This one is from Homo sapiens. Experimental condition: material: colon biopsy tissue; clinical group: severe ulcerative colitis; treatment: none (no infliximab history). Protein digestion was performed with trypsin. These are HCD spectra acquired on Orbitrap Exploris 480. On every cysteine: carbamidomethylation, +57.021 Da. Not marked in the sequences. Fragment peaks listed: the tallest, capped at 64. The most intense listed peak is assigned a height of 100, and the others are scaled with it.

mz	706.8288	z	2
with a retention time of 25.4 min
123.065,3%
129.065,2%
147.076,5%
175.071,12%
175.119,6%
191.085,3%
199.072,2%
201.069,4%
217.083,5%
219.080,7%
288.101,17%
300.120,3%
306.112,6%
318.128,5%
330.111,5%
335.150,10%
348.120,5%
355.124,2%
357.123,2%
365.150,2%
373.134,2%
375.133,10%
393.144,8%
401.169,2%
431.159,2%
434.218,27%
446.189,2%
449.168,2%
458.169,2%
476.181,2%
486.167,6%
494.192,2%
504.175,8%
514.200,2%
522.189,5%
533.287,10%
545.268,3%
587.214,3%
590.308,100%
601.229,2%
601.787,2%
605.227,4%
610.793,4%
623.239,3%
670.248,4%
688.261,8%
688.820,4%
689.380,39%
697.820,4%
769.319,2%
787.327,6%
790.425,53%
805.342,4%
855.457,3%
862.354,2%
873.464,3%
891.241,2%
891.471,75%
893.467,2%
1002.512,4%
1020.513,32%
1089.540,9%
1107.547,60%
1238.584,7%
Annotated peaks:
147.076 a2
175.071 b2
175.119 y1
191.085 int(SM-CO)
199.072 int(SE-H2O)
201.069 int(SM-H2O)
217.083 int(SE)
219.080 int(SM)
288.101 b3-H2O
300.120 int(SET-H2O)
306.112 b3
318.128 int(SET)
330.111 int(MSE-H2O)
335.150 y2
348.120 int(MSE)
365.150 a4
375.133 b4-H2O
393.144 b4
434.218 y3
449.168 int(MSET)
494.192 a5
504.175 b5-H2O
522.189 b5
533.287 y4
545.268 y10-H2O++
590.308 y5
605.227 b6-H2O
610.793 y11-H2O++
623.239 b6
689.380 y6
697.820 parent-H2O++
790.425 y7
805.342 b8-H2O
862.354 b9-H2O
873.464 y8-H2O
891.471 y8
1002.512 y9-H2O
1020.513 y9
1089.540 y10-H2O
1107.547 y10
1238.584 y11
Assignment: SSMSETTVGVVCR [near certain, 99%]
Molecular formula: C55H97N17O22S2
Matched intensity: 90%
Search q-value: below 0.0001
Protein: Scavenger receptor cysteine-rich type 1 protein M130 (CD163, Q86VB7)
Order not fixed by the main ion series: none